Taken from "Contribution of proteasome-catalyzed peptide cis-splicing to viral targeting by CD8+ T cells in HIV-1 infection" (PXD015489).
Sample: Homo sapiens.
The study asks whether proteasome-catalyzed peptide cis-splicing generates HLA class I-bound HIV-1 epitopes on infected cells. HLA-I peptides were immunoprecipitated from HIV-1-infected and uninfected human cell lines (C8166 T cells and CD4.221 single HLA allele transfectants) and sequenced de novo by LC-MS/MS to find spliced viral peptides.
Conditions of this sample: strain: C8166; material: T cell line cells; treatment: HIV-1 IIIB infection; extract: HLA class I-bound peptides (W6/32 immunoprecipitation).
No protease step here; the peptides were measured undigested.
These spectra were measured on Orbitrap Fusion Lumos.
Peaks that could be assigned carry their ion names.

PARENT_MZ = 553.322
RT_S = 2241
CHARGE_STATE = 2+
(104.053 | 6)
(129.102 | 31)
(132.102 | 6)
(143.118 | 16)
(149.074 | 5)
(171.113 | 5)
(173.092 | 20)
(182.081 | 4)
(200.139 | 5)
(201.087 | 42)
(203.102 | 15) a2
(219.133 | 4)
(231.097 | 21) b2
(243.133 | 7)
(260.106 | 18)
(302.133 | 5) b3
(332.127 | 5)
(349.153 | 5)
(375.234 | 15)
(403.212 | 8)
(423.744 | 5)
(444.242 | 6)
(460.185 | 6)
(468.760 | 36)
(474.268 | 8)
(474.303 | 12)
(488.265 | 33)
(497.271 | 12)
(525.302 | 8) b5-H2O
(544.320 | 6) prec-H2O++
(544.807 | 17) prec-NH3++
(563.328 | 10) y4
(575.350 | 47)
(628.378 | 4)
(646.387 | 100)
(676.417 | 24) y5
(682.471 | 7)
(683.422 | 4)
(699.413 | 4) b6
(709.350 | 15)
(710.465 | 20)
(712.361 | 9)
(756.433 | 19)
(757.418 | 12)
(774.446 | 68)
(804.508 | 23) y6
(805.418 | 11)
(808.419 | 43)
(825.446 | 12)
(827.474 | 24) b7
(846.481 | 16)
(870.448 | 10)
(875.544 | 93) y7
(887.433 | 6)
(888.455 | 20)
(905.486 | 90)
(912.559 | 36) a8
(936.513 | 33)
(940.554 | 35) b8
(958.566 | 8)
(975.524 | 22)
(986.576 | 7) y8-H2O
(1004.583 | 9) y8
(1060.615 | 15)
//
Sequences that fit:
  TEAKLRQIF | 99%
Modified residues: none
Chemical formula: C50H84N14O14
Calculated monoisotopic mass: 1104.6291 Da
Precursor neutral mass: 1104.629 Da
Stretches of unproven order: none
Likely co-fragmented peptide: AEMQATVRSL, charge 2, m/z 553.29; its peaks: 132.102 [y1], 201.087 [b2], 219.133 [y2], 332.127 [b3], 375.234 [y3], 460.185 [b4], 474.303 [y4], 575.350 [y5], 646.387 [y6], 774.446 [y7], 887.433 [b8], 905.486 [y8]